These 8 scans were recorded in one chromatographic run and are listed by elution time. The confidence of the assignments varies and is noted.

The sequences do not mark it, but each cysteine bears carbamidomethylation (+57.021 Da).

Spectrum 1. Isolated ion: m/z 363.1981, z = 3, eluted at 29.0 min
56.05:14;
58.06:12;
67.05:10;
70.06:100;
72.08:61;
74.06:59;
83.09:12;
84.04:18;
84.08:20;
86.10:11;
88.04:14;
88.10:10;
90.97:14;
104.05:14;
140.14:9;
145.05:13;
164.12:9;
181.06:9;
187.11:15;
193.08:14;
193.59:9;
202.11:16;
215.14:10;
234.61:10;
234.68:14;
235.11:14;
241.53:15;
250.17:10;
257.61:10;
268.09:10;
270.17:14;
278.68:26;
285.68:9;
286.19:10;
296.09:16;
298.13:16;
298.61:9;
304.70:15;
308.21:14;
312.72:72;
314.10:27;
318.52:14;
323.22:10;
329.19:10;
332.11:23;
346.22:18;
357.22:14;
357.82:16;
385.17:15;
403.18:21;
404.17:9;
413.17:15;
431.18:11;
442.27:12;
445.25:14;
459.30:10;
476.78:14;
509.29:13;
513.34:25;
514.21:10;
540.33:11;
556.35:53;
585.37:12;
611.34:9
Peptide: ESDVTPLK[Carbamyl]R
Estimated confidence: 0.90
Cleavages seen: 5 of 8
Protein match: Alpha/beta hydrolase (mhpC, I3R2R5)
Organism: Haloferax mediterranei
Matched peaks:
- imm P, 70.06
- imm V, 72.08
- imm T, 74.06
- y_4+, 556.35
- b_3-H2O+, 314.10
- y_4++, 278.68
- b_3+, 332.11
- imm E-H2O, 84.04
- y_2+, 346.22
- b_4-H2O+, 413.17
- imm D, 88.04
- y_4-NH3++, 270.17
- y_3-NH3+, 442.27
- b_4+, 431.18
- imm L/I, 86.10
- y_2-NH3+, 329.19
- b_5-H2O+, 514.21
- y_3+, 459.30

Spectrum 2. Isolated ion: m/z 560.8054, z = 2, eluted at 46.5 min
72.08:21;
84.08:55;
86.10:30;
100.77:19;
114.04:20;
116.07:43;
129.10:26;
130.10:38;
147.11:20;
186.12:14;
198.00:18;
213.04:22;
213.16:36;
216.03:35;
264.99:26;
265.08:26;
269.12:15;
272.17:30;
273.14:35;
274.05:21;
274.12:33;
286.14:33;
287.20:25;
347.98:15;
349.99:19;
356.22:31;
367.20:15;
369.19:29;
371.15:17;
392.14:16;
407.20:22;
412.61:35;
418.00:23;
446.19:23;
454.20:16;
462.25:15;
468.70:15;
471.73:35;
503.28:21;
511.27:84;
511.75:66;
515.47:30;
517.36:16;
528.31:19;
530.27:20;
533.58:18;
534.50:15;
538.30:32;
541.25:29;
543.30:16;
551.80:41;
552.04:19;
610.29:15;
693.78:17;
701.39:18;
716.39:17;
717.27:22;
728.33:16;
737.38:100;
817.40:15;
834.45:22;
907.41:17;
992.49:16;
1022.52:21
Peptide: no peptide assigned

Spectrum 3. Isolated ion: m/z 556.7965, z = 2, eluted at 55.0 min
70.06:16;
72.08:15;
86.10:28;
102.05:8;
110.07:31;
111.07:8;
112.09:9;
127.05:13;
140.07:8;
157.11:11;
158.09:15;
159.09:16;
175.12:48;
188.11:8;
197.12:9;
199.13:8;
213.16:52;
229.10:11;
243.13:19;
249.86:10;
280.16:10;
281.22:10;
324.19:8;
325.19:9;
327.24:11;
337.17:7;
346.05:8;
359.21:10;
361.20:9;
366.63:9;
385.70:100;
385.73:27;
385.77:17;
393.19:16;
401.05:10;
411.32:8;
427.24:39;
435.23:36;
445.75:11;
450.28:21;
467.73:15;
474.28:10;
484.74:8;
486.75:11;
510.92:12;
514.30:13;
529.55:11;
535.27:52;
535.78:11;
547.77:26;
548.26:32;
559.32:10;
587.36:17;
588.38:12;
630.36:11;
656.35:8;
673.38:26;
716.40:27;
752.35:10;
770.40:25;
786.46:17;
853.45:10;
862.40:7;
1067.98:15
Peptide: ELVPPGSAWR selected as M+1
Estimated confidence: 0.90
Cleavages seen: 5 of 9
Matched peaks:
- y_7++, 385.70
- y_1+, 175.12
- y_8++, 435.23
- imm L/I, 86.10
- y_7+, 770.40
- b_2+, 243.13
- imm P, 70.06
- imm V, 72.08
- y_1-NH3+, 158.09
- y_1-H2O+, 157.11
- imm R-NH3, 112.09
- y_2+, 361.20
- b_3-H2O+, 324.19
- a_1+, 102.05
- y_6++, 337.17

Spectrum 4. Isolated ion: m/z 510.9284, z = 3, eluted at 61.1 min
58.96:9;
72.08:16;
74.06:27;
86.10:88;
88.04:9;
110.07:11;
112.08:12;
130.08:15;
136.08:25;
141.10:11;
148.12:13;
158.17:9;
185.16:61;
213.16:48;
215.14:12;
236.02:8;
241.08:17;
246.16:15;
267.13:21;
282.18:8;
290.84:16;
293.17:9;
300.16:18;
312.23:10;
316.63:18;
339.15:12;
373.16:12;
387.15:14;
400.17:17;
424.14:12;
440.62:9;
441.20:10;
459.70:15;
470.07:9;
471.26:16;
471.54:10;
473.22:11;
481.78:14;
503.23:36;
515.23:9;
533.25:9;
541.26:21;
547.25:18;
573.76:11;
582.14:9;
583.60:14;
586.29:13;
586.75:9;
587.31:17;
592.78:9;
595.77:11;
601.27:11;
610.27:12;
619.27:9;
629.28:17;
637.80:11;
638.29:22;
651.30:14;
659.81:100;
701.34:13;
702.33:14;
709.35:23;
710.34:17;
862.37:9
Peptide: no reliable match

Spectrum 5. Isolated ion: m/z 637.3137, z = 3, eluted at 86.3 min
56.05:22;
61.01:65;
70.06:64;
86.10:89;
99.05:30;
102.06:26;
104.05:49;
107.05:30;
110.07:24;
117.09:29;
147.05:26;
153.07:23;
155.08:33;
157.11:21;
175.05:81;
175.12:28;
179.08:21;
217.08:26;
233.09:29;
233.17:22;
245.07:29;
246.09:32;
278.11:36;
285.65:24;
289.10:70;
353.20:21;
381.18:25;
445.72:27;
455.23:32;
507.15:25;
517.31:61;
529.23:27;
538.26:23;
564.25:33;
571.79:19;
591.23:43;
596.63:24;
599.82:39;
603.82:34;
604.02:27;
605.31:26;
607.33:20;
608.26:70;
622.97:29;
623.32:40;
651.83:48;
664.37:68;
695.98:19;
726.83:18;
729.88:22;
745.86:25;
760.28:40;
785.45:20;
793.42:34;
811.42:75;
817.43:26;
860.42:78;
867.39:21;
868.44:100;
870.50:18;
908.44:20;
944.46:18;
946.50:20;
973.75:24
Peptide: [Carbamyl]-MNYRPPSLDEFTQLR
Estimated confidence: 0.90
Cleavages seen: 9 of 14
Protein match: Uncharacterized protein (HFX_5090, I3R9L5)
Organism: Haloferax mediterranei
Matched peaks:
- y_14++, 868.44
- imm L/I, 86.10
- b_1+, 175.05
- y_13++, 811.42
- b_2+, 289.10
- b_4+, 608.26
- y_5+, 664.37
- imm P, 70.06
- y_4+, 517.31
- imm M, 104.05
- y_11++, 651.83
- b_4-NH3+, 591.23
- NY internal, 278.11
- y_6+, 793.42
- y_1+, 175.12
- y_7-H2O++, 445.72
- y_12++, 729.88
- y_7+, 908.44

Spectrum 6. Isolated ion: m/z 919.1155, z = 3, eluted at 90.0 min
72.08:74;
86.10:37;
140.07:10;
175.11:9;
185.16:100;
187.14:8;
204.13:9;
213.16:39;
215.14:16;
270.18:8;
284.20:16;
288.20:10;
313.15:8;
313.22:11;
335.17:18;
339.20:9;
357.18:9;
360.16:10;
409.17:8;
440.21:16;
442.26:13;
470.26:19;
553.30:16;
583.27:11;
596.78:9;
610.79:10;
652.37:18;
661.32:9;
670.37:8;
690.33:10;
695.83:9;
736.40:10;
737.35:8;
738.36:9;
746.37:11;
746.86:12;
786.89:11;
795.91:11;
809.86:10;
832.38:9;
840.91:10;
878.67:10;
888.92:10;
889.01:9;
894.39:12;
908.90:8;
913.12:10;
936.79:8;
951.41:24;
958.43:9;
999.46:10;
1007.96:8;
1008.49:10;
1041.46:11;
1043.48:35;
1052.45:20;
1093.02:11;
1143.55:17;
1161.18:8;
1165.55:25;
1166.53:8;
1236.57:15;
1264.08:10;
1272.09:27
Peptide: VLAGETVAVVNAEDTVITGSEEDVMGK + a sodium ion in place of a proton (+21.982 Da) (site open)
Estimated confidence: 0.90
Matched peaks:
- a_2+, 185.16
- imm V, 72.08
- b_2+, 213.16
- imm L/I, 86.10
- y_20++, 1043.48
- y_25++, 1272.09
- y_11+, 1165.55
- y_9+, 951.41
- y_10+, 1052.45
- b_5+, 470.26
- b_7-H2O+, 652.37
- y_22++, 1143.55
- b_6-H2O+, 553.30
- IT internal, 215.14
- b_3+, 284.20
- y_24++, 1236.57
- a_5+, 442.26
- y_8+, 894.39
- y_21++, 1093.02
- y_11++, 583.27
- parent-H2O+++, 913.12
- y_19-NH3++, 999.46
- y_2+, 204.13
- y_18++, 958.43
- VAV internal, 270.18
- b_7+, 670.37
- y_19++, 1007.96
- y_17++, 908.90
- IT-CO internal, 187.14

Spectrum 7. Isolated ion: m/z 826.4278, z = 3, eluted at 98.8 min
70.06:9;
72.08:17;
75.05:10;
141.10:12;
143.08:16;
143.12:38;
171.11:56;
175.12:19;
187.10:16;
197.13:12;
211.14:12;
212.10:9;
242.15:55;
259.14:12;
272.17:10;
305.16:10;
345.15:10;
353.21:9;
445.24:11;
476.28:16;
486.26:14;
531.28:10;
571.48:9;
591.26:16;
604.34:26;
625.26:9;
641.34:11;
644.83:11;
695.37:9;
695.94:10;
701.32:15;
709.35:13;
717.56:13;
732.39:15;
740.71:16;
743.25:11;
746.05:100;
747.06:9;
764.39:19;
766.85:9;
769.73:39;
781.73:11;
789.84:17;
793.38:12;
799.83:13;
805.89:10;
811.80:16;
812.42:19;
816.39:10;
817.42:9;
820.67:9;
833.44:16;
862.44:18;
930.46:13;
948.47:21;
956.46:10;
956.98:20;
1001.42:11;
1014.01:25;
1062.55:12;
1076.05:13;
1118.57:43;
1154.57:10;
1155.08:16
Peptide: VAAPLNTSLVVDDVLDTQGASLTR and a sodium ion in place of a proton (+21.982 Da), position not fixed by the fragments
Estimated confidence: 0.40
Other possibilities: another sequence or form (prob. 0.60)
Matched peaks:
- y_21+++, 746.05
- b_2+, 171.11
- b_3+, 242.15
- y_21++, 1118.57
- y_22+++, 769.73
- a_2+, 143.12
- y_6+, 604.34
- y_9+, 948.47
- y_1+, 175.12
- y_16++, 862.44
- imm V, 72.08
- y_4+, 476.28
- y_8+, 833.44
- y_7+, 732.39
- y_9-H2O+, 930.46
- y_2-NH3+, 259.14
- y_15++, 805.89
- y_10++, 531.28
- imm P, 70.06

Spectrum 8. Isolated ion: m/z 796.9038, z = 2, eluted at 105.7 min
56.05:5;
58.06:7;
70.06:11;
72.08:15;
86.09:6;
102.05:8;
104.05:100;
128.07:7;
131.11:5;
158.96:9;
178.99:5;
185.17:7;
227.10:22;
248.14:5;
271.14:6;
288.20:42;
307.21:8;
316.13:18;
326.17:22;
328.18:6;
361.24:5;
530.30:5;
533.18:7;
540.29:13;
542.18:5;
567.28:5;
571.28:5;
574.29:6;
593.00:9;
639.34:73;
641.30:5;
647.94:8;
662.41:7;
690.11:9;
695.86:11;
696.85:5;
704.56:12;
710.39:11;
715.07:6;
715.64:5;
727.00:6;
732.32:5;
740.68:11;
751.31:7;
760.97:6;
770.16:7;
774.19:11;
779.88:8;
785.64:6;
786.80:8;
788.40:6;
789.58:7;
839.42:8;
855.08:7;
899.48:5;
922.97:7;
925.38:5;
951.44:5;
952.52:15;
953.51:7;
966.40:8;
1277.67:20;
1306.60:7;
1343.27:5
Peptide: [Formyl]-GVMPEVIEAVHDLR
Estimated confidence: 0.85
Other possibilities: another sequence or form (prob. 0.15)
Cleavages seen: 7 of 13
Protein match: A-type ATP synthase subunit I (atpI, I3R1C6)
Organism: Haloferax mediterranei
Matched peaks:
- imm M, 104.05
- y_5+, 639.34
- y_2+, 288.20
- PEV internal, 326.17
- PE internal, 227.10
- y_11+, 1277.67
- b_3+, 316.13
- imm V, 72.08
- y_8+, 952.52
- y_4+, 540.29
- y_12-H2O++, 695.86
- imm P, 70.06
- y_6+, 710.39
- imm E, 102.05
- y_7+, 839.42
- imm L/I, 86.09
- parent-NH3++, 788.40
- b_6+, 641.30

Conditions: In terms of species, the sample is from Haloferax mediterranei ATCC 33500. The sample: strain: R-4 (ATCC 33500); material: membrane fraction (detergent micelles); genotype: wild type; treatment: anaerobic with 50 mM nitrate (denitrifying); time: 6 days anaerobic incubation; medium: 20% salt water with 0.5% yeast extract; extract: Triton X-100 solubilised membrane proteins; method: reversed-phase peptide LC, positive ESI QTOF, Auto MS/MS. The protein sample was treated with trypsin for digestion. The data were collected using CID fragmentation.